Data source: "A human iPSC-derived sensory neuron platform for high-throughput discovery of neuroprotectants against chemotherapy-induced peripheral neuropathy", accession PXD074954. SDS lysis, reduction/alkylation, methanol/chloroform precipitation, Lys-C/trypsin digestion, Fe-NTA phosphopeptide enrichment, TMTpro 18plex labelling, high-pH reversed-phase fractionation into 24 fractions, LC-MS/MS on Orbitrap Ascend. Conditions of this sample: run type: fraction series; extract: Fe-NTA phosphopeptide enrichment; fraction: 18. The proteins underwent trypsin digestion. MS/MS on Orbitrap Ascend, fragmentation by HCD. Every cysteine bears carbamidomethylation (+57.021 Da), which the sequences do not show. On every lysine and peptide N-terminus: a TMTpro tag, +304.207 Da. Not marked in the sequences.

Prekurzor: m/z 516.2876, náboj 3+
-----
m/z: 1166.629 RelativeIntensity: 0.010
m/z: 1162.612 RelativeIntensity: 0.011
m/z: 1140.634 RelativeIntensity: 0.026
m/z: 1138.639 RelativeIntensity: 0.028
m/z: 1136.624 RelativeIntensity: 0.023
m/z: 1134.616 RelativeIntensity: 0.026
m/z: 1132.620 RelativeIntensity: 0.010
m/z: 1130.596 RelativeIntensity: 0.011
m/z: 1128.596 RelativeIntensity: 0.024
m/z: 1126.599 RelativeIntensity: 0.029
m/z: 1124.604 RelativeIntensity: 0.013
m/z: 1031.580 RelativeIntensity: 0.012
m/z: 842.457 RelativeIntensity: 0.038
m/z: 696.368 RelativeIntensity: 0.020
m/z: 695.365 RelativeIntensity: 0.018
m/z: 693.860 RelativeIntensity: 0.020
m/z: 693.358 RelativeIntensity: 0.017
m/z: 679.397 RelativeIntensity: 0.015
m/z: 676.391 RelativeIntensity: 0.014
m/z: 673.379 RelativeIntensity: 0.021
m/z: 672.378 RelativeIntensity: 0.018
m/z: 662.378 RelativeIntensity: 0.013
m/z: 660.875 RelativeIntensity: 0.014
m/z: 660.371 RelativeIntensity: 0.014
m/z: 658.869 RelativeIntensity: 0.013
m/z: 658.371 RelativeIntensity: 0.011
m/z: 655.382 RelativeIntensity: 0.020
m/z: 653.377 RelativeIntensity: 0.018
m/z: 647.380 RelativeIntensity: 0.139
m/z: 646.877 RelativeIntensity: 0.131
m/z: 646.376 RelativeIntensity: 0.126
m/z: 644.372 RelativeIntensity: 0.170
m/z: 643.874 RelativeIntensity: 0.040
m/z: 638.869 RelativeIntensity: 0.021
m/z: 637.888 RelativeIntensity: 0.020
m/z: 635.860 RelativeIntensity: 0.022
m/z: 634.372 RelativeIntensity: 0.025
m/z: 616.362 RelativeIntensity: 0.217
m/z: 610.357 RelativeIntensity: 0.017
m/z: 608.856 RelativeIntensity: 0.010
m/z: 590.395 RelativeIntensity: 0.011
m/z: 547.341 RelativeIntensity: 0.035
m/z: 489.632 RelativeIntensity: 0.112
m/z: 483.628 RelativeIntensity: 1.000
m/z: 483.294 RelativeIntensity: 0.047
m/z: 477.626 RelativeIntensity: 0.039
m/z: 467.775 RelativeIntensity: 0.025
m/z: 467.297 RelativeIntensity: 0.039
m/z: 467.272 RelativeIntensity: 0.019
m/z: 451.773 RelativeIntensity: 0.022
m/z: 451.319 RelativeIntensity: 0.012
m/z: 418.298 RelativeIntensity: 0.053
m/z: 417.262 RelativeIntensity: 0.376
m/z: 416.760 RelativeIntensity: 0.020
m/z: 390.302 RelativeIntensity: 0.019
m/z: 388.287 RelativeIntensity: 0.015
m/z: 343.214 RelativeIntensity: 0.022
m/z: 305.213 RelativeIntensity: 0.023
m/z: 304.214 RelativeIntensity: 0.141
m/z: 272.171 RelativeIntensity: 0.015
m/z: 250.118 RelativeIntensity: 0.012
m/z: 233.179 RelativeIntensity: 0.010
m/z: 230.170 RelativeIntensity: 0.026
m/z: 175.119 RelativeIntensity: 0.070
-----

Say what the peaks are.
y1 +R = 175.119, y2++ +K = 304.214, y4++ +PE = 417.262, b1 +I = 418.298, b2 +E = 547.341, y2-NH3 = 590.395, y5-H3PO4++ = 451.773, y6-H3PO4 = 1031.580, b3-H3PO4 = 616.362, b5-H3PO4 = 842.457, b6-H3PO4++ = 637.888, a1 = 390.302, precursor-H3PO4+++ = 483.628, tag ion = 305.213

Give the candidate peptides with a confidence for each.
IES(ph)PEKR (confidence 0.98)

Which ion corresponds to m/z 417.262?
The peak at m/z 417.262 belongs to y4++, i.e. the last 4 residues (PEKR), charge 2+.

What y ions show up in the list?
y1, y2 and y4.